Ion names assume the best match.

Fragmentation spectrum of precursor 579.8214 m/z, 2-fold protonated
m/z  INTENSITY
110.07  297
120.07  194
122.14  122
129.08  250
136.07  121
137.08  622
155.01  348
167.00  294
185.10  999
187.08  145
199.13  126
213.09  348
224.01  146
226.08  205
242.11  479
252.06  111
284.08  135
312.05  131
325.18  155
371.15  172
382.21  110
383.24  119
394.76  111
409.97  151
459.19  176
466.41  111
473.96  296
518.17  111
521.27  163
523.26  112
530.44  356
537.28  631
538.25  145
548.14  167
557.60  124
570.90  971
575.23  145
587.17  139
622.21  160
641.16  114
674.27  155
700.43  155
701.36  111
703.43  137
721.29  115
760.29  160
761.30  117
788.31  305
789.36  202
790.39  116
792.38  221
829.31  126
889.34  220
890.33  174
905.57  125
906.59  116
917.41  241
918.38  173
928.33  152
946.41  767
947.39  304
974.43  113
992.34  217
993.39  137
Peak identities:
a2	185.10
precursor-H2O++	570.90
y9	946.41
y5	537.28
y1-H2O	137.08
a3	242.11
y10++	530.44
b2	213.09
y1	155.01
y7	788.31
y9 iso1	947.39
immonium H	110.07
y8	889.34
y2	226.08
y7 iso1	789.36
b4	371.15
b6	622.21
y6	674.27
y3	325.18
y5 iso1	538.25
b3-H2O	252.06
y7++	394.76
Sequence: VLGTNHPDVAK[Label:13C(6)15N(2)] (confidence 99%)
Mods: a heavy SILAC label on K11
Chemical formula: C44[13C]6H83N13[15N]2O16
Calculated mass: 1157.6284 Da
Precursor error: -0.1 ppm
Backbone bonds with an ion: 9 of 10
From protein: Kinesin light chain 4 (KLC4, Q9NSK0)
Position in protein: 328-338
Species: Homo sapiens
Neutral mass: 1157.628 Da

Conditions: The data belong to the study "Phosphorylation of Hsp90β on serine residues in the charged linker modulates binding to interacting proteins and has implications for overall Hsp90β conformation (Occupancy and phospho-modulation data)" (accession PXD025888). The sample analysed here came from Homo sapiens. Run on Orbitrap Fusion. Expect fragment mass errors of up to 0.5 m/z.